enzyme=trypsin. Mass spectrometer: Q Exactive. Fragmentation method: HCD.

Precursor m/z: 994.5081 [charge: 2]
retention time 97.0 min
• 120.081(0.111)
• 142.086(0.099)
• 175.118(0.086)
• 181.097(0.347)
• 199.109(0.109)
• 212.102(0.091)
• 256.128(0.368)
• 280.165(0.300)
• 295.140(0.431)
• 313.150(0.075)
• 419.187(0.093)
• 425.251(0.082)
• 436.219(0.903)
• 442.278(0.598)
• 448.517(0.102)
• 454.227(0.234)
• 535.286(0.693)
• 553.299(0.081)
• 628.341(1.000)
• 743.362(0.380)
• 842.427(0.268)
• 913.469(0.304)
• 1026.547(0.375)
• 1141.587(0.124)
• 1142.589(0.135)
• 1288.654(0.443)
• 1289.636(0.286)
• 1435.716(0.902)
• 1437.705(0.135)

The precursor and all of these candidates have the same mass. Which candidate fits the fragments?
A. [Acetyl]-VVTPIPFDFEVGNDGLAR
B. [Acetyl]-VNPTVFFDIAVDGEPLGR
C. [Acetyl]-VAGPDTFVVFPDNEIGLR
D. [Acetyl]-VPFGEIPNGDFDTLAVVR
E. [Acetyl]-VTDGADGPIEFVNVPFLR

Answer: B
A count of matched b and y ions gives 2 for A, 14 for B, 3 for C, 2 for D and 2 for E.

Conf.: very strong, 99%
Fragment annotation:
ion	m/z
y6	628.341
b4-H2O	436.219
y13	1435.716
b5-H2O	535.286
y4	442.278
y12	1288.654
int(FF)	295.140
y7	743.362
y10	1026.547
b2	256.128
int(PT-H2O)	181.097
y9	913.469
y8	842.427
b4	454.227
y11 isotope	1142.589
y11	1141.587
imm(F)	120.081
int(PT)	199.109
b1	142.086
int(NP)	212.102
y1	175.118
y4-NH3	425.251
b5	553.299
int(NPT)	313.150